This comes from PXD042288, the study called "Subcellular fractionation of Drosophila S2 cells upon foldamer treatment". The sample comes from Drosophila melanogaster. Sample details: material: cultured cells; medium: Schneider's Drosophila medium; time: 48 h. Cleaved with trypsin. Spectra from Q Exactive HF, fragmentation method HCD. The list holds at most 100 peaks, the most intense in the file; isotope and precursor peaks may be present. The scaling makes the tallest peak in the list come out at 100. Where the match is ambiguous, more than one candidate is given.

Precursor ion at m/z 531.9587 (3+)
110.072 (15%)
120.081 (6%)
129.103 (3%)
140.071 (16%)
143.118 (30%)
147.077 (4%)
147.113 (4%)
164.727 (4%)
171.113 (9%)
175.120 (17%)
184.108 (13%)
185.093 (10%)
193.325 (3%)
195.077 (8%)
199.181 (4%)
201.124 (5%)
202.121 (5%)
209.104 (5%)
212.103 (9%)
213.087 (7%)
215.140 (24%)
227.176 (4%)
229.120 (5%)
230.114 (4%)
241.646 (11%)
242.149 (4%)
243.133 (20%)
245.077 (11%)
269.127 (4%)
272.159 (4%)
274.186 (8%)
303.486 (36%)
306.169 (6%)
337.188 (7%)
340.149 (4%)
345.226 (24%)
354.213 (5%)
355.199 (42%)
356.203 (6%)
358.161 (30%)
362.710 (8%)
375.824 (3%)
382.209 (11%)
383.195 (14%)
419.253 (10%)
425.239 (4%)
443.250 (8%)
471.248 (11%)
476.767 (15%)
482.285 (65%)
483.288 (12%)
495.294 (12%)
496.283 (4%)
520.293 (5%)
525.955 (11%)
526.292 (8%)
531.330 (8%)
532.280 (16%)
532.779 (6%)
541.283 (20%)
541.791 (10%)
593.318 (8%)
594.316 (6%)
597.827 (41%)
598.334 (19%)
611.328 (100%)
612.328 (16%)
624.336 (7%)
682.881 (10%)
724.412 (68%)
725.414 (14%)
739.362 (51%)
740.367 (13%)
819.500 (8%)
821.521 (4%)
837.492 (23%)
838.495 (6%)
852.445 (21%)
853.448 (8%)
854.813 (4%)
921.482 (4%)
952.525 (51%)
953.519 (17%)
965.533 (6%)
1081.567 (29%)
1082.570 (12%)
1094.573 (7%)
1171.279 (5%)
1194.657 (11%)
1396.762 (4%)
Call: QTGILEDLLEHAVR
Match confidence: confident
Modifications: none; Calculated monoisotopic mass: 1592.8522 Da; Precursor error: +1.3 ppm; Intensity explained: 78%; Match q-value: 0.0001; Protein: Nicotinate phosphoribosyltransferase (Naprt, Q9VQX4); Species: Drosophila melanogaster; Observed mass: 1592.854 Da
Matched peaks: 175.120 [y(1)], 274.186 [y(2)], 345.226 [y(3)], 482.285 [y(4)], 241.646 [y(4)^2], 611.328 [y(5)], 306.169 [y(5)^2], 724.412 [y(6)], 362.710 [y(6)^2], 837.492 [y(7)], 419.253 [y(7)^2], 952.525 [y(8)], 476.767 [y(8)^2], 1081.567 [y(9)], 541.283 [y(9)^2], 1194.657 [y(10)], 597.827 [y(10)^2], 682.881 [y(12)^2], 230.114 [b(2)], 593.318 [y(5)-18], 212.103 [b(2)-18], 213.087 [b(2)-17], 269.127 [b(3)-18], 382.209 [b(4)-18], 383.195 [b(4)-17], 495.294 [b(5)-18], 496.283 [b(5)-17], 624.336 [b(6)-18], 739.362 [b(7)-18], 852.445 [b(8)-18], 965.533 [b(9)-18], 1094.573 [b(10)-18], 202.121 [a(2)], 525.955 [prec-18^3], 143.118 [internal-GI-28], 171.113 [internal-GI], 199.181 [internal-IL-28], 201.124 [internal-DL-28], 209.104 [internal-HA], 215.140 [internal-LE-28], 227.176 [internal-IL], 229.120 [internal-DL], 243.133 [internal-LE], 245.077 [internal-ED], 272.159 [internal-TGI], 340.149 [internal-LED-18], 358.161 [internal-LED], 471.248 [internal-ILED], 110.072 [immonium H], 242.149 [y(4)^2+i], 483.288 [y(4)+i], 526.292 [prec-18^3+i], 594.316 [y(5)-18+i], 598.334 [y(10)^2+i], 612.328 [y(5)+i], 725.414 [y(6)+i], 740.367 [b(7)-18+i], 838.495 [y(7)+i], 853.448 [b(8)-18+i], 1082.570 [y(9)+i]